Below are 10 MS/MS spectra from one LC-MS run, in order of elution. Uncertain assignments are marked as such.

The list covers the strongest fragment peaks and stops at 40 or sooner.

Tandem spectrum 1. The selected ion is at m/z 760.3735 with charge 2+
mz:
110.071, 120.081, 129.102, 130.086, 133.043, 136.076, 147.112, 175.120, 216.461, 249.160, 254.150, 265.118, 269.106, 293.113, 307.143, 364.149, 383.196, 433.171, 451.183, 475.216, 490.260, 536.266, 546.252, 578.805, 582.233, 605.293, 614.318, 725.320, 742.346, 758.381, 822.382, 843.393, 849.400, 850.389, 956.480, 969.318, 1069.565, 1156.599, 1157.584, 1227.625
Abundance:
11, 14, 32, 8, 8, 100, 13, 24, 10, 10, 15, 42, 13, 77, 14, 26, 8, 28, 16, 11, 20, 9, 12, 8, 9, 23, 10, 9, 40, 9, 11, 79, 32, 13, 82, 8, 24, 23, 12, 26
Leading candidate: YEASILTHDS(fo)SIR, 0.45 or YEASILTHDSS(fo)IR, 0.45
The peaks do not settle the modification site.
Fragment assignments (first sequence): 175.120: y_1, 490.260: y_4, 605.293: y_5, 742.346: y_6, 843.393: y_7, 956.480: y_8, 1069.565: y_9, 1156.599: y_10, 578.805: y_10++, 1227.625: y_11, 614.318: y_11++, 293.113: b_2, 364.149: b_3, 451.183: b_4, 725.320: y_6-NH3, 433.171: b_4-H2O, 546.252: b_5-H2O, 265.118: a_2, 110.071: imm. H, 136.076: imm. Y

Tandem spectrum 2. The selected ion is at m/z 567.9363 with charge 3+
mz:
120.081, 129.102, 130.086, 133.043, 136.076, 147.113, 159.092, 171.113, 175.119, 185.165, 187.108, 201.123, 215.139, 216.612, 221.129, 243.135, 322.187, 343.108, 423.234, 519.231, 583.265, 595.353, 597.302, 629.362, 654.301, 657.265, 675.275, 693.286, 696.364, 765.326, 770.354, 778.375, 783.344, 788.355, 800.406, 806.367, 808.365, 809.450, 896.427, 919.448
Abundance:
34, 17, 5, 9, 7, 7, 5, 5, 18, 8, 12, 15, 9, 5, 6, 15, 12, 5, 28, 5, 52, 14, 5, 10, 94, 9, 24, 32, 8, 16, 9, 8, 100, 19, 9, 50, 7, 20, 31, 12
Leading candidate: (ac)-KC(cam)STSSLLEAC(cam)TFR, 0.80
Fragment assignments: 175.119: y_1, 322.187: y_2, 423.234: y_3, 583.265: y_4, 654.301: y_5, 783.344: y_6, 896.427: y_7, 171.113: b_1, 693.286: b_6, 806.367: b_7, 919.448: b_8, 765.326: y_6-H2O, 675.275: b_6-H2O, 788.355: b_7-H2O, 778.375: a_7, 201.123: internal SL, 215.139: internal LE-CO, 243.135: internal LE, 120.081: imm. F, 133.043: imm. C(cam)

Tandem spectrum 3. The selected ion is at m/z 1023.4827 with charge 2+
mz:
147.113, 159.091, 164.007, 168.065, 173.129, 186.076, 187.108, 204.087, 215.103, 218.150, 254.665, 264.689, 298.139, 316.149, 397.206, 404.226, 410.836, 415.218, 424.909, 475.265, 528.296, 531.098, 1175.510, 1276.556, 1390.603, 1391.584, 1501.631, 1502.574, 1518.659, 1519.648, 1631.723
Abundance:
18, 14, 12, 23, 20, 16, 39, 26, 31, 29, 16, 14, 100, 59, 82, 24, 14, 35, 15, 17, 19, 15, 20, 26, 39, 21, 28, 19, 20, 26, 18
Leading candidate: DVTVLQNTDGNNNE(cam)AWAK, 0.35 or DVTVLQNTD(cam)GNNNEAWAK, 0.35
The peaks do not settle the modification site.
Fragment assignments (first sequence): 147.113: y_1, 218.150: y_2, 404.226: y_3, 475.265: y_4, 1175.510: y_10, 1276.556: y_11, 1390.603: y_12, 1518.659: y_13, 1631.723: y_14, 215.103: b_2, 316.149: b_3, 415.218: b_4, 528.296: b_5, 1501.631: y_13-NH3, 298.139: b_3-H2O, 397.206: b_4-H2O, 187.108: a_2, 159.091: imm. W

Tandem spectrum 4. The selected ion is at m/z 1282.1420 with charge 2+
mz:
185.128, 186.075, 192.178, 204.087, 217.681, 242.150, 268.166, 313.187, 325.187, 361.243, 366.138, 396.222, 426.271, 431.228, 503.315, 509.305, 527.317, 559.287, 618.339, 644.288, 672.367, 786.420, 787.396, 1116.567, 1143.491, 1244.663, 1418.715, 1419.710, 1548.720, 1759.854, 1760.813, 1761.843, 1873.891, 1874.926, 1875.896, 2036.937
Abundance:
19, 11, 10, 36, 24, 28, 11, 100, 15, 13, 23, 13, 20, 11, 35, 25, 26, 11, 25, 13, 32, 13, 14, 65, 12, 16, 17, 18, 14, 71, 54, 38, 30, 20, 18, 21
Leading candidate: none found

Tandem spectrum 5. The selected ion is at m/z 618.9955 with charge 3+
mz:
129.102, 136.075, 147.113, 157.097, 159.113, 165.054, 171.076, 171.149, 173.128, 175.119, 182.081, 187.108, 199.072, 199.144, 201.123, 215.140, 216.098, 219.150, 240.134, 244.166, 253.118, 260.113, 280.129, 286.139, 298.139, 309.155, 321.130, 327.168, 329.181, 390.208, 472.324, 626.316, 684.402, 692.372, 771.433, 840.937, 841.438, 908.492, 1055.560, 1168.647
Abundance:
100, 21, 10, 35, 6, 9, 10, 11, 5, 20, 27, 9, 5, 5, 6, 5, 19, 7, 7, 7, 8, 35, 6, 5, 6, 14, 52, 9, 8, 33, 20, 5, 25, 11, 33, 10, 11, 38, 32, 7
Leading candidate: GVTS(fo)VSQIFHSPDLAIR, 0.45 or GVT(fo)SVSQIFHSPDLAIR, 0.30 or GVTSVS(fo)QIFHSPDLAIR, 0.10
The peaks do not settle the modification site.
Fragment assignments (first sequence): 175.119: y_1, 472.324: y_4, 684.402: y_6, 771.433: y_7, 908.492: y_8, 1055.560: y_9, 1168.647: y_10, 692.372: y_12++, 157.097: b_2, 840.937: b_16++, 841.438: y_15-NH3++, 240.134: b_3-H2O, 129.102: a_2, 159.113: internal VS-CO, 173.128: internal VT-CO, 187.108: internal VS, 201.123: internal VT, 216.098: internal SQ, 329.181: internal SQI

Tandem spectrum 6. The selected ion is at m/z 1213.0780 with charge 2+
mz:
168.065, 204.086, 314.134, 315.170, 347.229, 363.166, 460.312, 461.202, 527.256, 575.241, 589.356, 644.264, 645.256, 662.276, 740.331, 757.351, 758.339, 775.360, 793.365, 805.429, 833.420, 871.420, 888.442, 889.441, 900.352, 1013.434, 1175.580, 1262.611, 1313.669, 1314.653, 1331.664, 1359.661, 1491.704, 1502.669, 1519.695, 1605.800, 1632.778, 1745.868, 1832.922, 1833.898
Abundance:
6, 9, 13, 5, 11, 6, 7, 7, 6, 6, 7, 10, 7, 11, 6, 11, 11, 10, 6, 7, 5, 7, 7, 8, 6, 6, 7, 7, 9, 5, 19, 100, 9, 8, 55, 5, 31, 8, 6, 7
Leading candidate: ETTFNSLLC(cam)PSGGEVS(fo)EELSLK, 0.30
Fragment assignments: 347.229: y_3, 460.312: y_4, 589.356: y_5, 833.420: y_7, 1175.580: y_11, 1262.611: y_12, 1359.661: y_13, 1519.695: y_14, 1632.778: y_15, 1745.868: y_16, 1502.669: y_14-NH3, 314.134: b_3-H2O, 461.202: b_4-H2O, 575.241: b_5-H2O, 662.276: b_6-H2O, 775.360: b_7-H2O, 888.442: b_8-H2O, 363.166: internal TFN

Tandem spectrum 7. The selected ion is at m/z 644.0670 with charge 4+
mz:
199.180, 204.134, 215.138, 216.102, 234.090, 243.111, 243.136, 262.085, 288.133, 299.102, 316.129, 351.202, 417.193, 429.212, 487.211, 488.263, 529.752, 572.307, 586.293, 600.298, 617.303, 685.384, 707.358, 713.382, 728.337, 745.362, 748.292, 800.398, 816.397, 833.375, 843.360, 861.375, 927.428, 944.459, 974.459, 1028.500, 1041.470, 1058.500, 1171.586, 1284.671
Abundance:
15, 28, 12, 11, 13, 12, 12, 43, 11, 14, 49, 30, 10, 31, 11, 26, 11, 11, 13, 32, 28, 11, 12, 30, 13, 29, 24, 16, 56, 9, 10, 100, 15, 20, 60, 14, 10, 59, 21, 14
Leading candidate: (carb)-SMGGKEDLIWELLNQAQEHFGK, 0.65
Fragment assignments: 204.134: y_2, 351.202: y_3, 488.263: y_4, 617.303: y_5, 745.362: y_6, 816.397: y_7, 944.459: y_8, 1058.500: y_9, 529.752: y_9++, 1171.586: y_10, 586.293: y_10++, 1284.671: y_11, 707.358: y_12++, 800.398: y_13++, 262.085: b_2, 748.292: b_7, 861.375: b_8, 974.459: b_9, 728.337: y_6-NH3, 927.428: y_8-NH3, 1041.470: y_9-NH3, 843.360: b_8-H2O, 234.090: a_2, 833.375: a_8, 215.138: internal EL-CO, 243.136: internal EL, 288.133: internal WE-CO, 316.129: internal WE, 429.212: internal IWE

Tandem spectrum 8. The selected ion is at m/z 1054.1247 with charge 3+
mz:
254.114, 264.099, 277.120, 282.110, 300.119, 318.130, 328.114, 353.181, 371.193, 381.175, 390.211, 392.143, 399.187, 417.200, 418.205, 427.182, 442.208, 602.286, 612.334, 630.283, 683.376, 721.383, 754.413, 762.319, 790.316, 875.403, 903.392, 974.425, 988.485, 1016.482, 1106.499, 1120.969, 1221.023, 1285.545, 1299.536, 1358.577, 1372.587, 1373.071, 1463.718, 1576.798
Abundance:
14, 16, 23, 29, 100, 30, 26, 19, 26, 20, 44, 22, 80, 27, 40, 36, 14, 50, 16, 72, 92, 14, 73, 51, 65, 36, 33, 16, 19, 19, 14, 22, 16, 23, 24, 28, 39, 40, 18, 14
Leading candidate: no peptide assigned

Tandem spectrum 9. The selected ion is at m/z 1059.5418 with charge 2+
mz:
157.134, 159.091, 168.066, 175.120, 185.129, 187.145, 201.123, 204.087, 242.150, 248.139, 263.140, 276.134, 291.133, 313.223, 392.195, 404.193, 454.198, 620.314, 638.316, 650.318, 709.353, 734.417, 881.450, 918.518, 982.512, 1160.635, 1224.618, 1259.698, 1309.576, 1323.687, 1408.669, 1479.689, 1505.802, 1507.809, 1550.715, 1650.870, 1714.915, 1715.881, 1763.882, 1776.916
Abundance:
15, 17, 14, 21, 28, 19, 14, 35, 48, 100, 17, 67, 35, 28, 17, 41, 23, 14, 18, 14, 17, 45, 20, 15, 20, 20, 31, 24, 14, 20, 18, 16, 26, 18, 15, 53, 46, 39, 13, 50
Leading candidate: (cam)-AFQPFFVELTM(ox)PYSVIR, 0.70
Fragment assignments: 175.120: y_1, 734.417: y_6, 881.450: y_7, 982.512: y_8, 1224.618: y_10, 1323.687: y_11, 1714.915: y_14, 276.134: b_2, 404.193: b_3, 1160.635: y_10-CH4SO, 1259.698: y_11-CH4SO, 248.139: a_2, 392.195: internal PFF

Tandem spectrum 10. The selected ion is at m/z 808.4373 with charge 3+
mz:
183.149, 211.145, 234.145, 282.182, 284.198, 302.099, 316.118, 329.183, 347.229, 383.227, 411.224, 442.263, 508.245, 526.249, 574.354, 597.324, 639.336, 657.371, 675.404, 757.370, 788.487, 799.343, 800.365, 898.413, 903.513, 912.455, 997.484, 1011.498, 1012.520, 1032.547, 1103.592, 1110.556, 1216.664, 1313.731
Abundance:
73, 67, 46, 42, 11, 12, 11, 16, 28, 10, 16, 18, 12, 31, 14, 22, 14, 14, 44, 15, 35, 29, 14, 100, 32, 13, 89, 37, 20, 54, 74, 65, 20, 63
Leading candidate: VPTADLED(cam)VLPLAEDITNILSK, 0.35 or VPTADLE(cam)DVLPLAEDITNILSK, 0.35
The peaks do not settle the modification site.
Fragment assignments (first sequence): 234.145: y_2, 347.229: y_3, 574.354: y_5, 675.404: y_6, 788.487: y_7, 903.513: y_8, 1032.547: y_9, 1103.592: y_10, 1313.731: y_12, 657.371: y_12++, 597.324: b_6, 898.413: b_8, 997.484: b_9, 1110.556: b_10, 183.149: internal LP-CO, 211.145: internal LP, 282.182: internal PLA, 302.099: internal ED(cam), 329.183: internal ITN, 411.224: internal PLAE, 442.263: internal ITNI, 526.249: internal PLAED, 639.336: internal PLAEDI

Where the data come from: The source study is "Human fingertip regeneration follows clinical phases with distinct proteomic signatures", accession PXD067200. organism=Homo sapiens. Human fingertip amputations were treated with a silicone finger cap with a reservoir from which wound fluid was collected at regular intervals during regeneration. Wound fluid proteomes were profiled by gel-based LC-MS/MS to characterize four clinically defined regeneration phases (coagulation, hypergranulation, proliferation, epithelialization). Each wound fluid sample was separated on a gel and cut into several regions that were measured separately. Conditions of this sample: material: wound fluid; clinical group: fingertip amputation wound; treatment: silicone finger cap. Proteins were cut into peptides with trypsin. Acquisition instrument: Q Exactive HF.